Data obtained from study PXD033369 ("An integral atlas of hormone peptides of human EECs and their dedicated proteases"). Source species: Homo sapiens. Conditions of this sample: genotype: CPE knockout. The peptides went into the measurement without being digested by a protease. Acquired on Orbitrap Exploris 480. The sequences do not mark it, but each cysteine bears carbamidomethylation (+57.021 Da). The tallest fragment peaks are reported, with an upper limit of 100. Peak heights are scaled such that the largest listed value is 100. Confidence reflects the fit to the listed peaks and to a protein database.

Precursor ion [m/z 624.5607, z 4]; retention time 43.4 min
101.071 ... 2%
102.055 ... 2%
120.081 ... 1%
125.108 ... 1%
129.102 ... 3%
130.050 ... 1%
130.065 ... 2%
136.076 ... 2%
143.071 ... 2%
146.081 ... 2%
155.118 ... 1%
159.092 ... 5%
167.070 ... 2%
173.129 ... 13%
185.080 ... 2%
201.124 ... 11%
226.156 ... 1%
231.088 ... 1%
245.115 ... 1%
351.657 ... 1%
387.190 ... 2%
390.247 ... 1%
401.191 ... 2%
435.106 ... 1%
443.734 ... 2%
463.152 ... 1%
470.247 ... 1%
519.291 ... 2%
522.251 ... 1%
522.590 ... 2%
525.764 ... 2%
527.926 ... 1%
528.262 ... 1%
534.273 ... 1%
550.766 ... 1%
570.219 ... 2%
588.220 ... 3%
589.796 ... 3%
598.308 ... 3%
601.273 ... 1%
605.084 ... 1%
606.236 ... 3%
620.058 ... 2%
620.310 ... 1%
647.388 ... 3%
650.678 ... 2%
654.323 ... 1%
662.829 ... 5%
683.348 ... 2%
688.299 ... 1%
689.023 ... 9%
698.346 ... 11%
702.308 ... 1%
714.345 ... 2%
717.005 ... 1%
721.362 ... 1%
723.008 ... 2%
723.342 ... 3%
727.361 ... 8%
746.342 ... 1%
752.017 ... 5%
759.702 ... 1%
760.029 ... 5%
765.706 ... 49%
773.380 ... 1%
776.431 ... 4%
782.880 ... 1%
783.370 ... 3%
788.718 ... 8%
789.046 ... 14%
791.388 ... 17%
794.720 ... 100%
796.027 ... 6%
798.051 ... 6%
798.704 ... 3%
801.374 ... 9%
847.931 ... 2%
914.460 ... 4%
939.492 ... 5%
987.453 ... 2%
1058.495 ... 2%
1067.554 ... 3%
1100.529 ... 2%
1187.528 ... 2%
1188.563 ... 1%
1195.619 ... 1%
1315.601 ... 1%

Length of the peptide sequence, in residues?
20 amino acid residues.

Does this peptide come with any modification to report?
No, none to report.

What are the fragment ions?
101.071 is immonium Q | 102.055 is immonium E | 129.102 is y1-H2O | 136.076 is immonium Y | 159.092 is immonium W | 173.129 is a2 | 201.124 is b2 | 351.657 is b6++ | 387.190 is internal-EKE | 390.247 is y3 | 401.191 is b7++ | 470.247 is y7++ | 519.291 is y4 | 525.764 is y8-NH3++ | 527.926 is y12+++ | 528.262 is y12+++ isotope | 534.273 is y8++ | 589.796 is y9-NH3++ | 598.308 is y9++ | 620.058 is parent-H2O++++ | 620.310 is parent-NH3++++ | 647.388 is y5 | 650.678 is y15+++ | 654.323 is y10-NH3++ | 662.829 is y10++ | 689.023 is y16+++ | 698.346 is y11++ | 702.308 is b6 | 727.361 is y17+++ | 765.706 is y18+++ | 773.380 is a7 | 776.431 is y6 | 782.880 is y12-NH3++ | 783.370 is b7-H2O | 791.388 is y12++ | 794.720 is y19+++ | 801.374 is b7 | 847.931 is y13++ | 914.460 is b8 | 939.492 is y7 | 1067.554 is y8 | 1100.529 is b9 | 1195.619 is y9

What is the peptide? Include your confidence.
LSDDDRVIWAEQQYEKERSK
Assignment confidence: secure
Alternatives: none found